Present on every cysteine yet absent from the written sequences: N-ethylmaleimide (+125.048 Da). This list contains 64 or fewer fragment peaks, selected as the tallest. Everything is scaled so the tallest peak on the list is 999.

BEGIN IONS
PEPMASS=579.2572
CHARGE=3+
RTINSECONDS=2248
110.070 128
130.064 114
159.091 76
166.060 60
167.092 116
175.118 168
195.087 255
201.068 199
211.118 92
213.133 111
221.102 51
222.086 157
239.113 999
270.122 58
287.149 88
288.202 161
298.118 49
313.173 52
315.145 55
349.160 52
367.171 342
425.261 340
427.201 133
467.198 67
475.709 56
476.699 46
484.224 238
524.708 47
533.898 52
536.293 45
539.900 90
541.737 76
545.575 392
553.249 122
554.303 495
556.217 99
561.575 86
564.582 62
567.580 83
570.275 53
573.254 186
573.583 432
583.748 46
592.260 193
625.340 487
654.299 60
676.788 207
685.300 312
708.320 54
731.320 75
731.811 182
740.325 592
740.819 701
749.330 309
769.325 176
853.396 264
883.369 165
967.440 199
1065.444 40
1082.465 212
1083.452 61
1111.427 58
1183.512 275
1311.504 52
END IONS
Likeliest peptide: THQWTDNCAEHLR
Confidence: 0.99
Chemical formula: C73H106N24O24S
Calculated monoisotopic mass: 1734.7533 Da
Precursor error: -2.0 ppm
Matched intensity: 83%
Cleavages seen: 12 of 12
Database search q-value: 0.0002
Observed mass: 1734.750 Da
Peaks accounted for: 110.070 Imm-H, 159.091 Imm-W, 175.118 y1+, 211.118 a2+, 213.133 y3++, 221.102 b2-H2O+, 239.113 b2+, 287.149 internal-QW-CO, 288.202 y2+, 313.173 y5++, 315.145 internal-QW, 349.160 b3-H2O+, 367.171 b3+, 425.261 y3+, 427.201 y6++, 475.709 y7-NH3++, 484.224 y7++, 536.293 y4-H2O+, 541.737 y8++, 545.575 y12+++, 553.249 b4+, 554.303 y4+, 556.217 b8++, 573.254 prec-H2O+++, 573.583 prec-NH3+++, 583.748 y9-NH3++, 592.260 y9++, 625.340 y5+, 654.299 b5+, 676.788 y10-NH3++, 685.300 y10++, 740.325 y11-H2O++, 740.819 y11-NH3++, 749.330 y11++, 769.325 b6+, 853.396 y6+, 883.369 b7+, 967.440 y7+, 1065.444 y8-NH3+, 1082.465 y8+, 1111.427 b8+, 1183.512 y9+, 1311.504 b10+

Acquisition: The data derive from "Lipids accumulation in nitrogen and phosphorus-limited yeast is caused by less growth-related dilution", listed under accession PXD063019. The study's record names Yarrowia lipolytica and Rhodotorula toruloides. The sample: strain: IFO0880; material: cells; method: label-free data-dependent acquisition, Orbitrap Fusion Lumos. The peptides come from proteins digested with trypsin. Dissociation method: HCD.